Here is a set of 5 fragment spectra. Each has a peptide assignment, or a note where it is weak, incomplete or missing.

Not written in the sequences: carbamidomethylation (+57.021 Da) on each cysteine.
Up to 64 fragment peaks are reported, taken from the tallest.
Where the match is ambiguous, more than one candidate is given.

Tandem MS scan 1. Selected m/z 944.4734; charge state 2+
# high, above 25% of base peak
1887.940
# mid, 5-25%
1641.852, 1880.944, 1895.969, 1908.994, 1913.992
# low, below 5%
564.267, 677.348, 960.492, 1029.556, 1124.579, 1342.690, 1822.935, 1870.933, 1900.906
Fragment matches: {"y9": 1124.58, "b5": 564.27, "b6": 677.35, "precursor": 1887.94}
Ranked matches:
- LASEYLSPEEM(+15.99)VTFKK, probability 0.60
- none of these, probability 0.40

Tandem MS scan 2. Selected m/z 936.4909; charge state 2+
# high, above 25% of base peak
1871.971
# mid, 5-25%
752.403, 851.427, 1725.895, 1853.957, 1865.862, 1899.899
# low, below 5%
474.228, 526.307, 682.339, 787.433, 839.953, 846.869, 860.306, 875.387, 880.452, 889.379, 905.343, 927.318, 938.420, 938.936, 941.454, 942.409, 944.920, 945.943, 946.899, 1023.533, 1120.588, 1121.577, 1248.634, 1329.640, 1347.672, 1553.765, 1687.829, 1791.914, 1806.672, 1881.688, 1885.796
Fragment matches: {"y4": 474.23, "y15": 1687.83, "b5": 526.31, "b7": 752.40, "b16": 1725.90, "y12-NH3": 1329.64, "precursor": 1871.97}
Ranked matches:
- LANRAPEPPPQQVAQQQ, probability 0.90

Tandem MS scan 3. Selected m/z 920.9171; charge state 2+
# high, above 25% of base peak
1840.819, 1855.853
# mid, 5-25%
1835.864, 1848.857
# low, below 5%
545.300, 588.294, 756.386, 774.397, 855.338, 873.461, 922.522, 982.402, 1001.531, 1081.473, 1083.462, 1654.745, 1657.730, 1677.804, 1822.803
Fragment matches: {"precursor": 1840.82}
Ranked matches:
- QDVFQGQEAAVMM(+15.99)DQK, probability 0.30
- QDVFQGQEAAVM(+15.99)MDQK, probability 0.30
- none of these, probability 0.40
Localization is not certain.

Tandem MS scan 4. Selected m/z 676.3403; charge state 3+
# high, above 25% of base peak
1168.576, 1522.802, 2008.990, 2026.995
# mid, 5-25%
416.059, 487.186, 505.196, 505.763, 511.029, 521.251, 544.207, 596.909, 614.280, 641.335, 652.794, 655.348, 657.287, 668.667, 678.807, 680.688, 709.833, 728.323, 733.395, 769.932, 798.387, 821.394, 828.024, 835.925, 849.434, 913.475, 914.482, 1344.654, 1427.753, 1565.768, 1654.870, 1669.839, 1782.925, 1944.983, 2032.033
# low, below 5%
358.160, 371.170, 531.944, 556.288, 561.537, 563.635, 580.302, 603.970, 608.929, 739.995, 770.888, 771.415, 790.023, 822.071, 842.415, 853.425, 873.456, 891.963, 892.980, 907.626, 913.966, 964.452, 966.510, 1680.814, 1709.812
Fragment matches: {"y8": 873.46, "y9++": 505.76, "y10++": 556.29, "y11": 1168.58, "y12++": 641.34, "y14++": 733.40, "y15": 1522.80, "y16": 1669.84, "y17": 1782.93, "y17++": 891.96, "b3": 358.16, "b4": 505.20, "b4-H2O": 487.19, "b5-H2O": 544.21, "b6-H2O": 657.29, "b7-H2O": 728.32, "precursor": 2027.00}
Ranked matches:
- EDLM(+15.99)GLAIGTHGSNIQQAR, probability 0.99

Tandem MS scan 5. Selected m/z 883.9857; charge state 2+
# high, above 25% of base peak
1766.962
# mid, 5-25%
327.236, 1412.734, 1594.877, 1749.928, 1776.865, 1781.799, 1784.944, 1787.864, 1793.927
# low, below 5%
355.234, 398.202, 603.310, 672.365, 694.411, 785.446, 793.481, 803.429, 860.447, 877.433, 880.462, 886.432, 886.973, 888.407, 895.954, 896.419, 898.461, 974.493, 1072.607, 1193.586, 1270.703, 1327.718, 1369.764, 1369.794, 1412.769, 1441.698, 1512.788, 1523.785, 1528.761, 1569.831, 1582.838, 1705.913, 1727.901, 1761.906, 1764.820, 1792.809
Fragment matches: {"y8": 860.45, "y9": 974.49, "y13": 1412.73, "y15": 1582.84, "b4": 355.23, "b7": 694.41, "b8": 793.48, "a4": 327.24, "precursor": 1766.96}
Ranked matches:
- ALGIPELVNQGQALESK, probability 0.90

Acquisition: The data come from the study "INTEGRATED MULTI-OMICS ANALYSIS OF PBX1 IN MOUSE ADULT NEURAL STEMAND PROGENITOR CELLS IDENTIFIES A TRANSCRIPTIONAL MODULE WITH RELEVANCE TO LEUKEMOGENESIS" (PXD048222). The sample material stems from Mus musculus. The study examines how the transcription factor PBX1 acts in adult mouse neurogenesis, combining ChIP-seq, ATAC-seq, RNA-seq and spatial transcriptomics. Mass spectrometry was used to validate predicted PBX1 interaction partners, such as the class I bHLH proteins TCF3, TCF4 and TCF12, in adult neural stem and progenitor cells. The protease here was trypsin. Source instrument: timsTOF Pro 2. Processing: isotope clusters collapsed and converted to charge 1; other peaks left as measured.